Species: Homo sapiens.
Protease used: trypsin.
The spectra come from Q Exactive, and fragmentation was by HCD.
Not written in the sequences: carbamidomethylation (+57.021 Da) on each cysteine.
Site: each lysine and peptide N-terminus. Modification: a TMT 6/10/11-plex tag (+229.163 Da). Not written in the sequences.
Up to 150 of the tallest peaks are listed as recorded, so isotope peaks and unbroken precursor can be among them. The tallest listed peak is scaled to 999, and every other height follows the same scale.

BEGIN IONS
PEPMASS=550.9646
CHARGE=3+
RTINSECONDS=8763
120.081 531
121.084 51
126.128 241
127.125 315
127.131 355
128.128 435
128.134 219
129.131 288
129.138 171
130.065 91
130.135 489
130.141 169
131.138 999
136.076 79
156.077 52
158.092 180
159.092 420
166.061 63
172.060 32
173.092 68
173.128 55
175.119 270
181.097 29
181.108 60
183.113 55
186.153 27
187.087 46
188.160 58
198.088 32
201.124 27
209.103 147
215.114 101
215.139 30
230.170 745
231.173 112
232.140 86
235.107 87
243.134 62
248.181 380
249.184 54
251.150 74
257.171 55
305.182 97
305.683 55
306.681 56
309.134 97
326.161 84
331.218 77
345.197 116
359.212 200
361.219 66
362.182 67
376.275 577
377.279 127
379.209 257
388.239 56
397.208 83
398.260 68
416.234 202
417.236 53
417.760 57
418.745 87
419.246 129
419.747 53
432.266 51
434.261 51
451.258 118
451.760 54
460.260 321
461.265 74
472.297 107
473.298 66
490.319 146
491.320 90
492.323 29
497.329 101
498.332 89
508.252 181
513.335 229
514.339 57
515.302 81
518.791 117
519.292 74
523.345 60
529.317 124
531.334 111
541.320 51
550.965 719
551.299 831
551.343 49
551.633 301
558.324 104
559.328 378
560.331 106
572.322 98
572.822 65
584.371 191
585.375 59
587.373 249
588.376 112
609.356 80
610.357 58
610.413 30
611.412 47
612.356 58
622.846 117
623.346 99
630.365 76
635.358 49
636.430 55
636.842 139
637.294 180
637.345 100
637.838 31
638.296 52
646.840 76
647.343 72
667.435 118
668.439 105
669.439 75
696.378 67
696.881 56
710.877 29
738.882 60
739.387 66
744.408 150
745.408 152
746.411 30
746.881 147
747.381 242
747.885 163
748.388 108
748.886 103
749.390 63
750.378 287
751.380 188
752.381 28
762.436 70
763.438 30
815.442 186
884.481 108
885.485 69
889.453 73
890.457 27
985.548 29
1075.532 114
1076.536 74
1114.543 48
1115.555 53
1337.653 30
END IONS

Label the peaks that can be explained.
y1 175.119; y2 232.140; y3 379.209; y4 508.252; y5 637.294; y6 750.378; y10 2+ 646.840; b1 359.212; b2 460.260; b3 559.328; b4 745.408; b5 2+ 451.258; b7 2+ 572.322; b8 2+ 636.842; b10 2+ 738.882; y1-NH3 158.092; y2-NH3 215.114; y3-NH3 362.182; y7-NH3 889.453; y8-NH3 1075.532; b3-H2O 541.320; b5-NH3 884.481; a1 331.218; a2 432.266; a3 531.334; p 3+ 550.965; imm(F) 120.081; imm(W) 159.092; whole tag 230.170; tag reporter 126.128; tag reporter 127.125; tag reporter 127.131; tag reporter 128.128; tag reporter 128.134; tag reporter 129.131; tag reporter 129.138; tag reporter 130.135; tag reporter 130.141; tag reporter 131.138; imm(F) iso1 121.084; whole tag iso1 231.173; b5 2+ iso1 451.760; b2 iso1 461.265; p 3+ iso1 551.299; p 3+ iso2 551.633; b3 iso1 560.331; b7 2+ iso1 572.822; b8 2+ iso1 637.345; y5 iso1 638.296; y10 2+ iso1 647.343; b10 2+ iso1 739.387; b4 iso1 746.411; y6 iso1 751.380; y6 iso2 752.381; b5-NH3 iso1 885.485; y7-NH3 iso1 890.457; y8-NH3 iso1 1076.536

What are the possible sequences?
#1 ETVWRLEEFGR	confident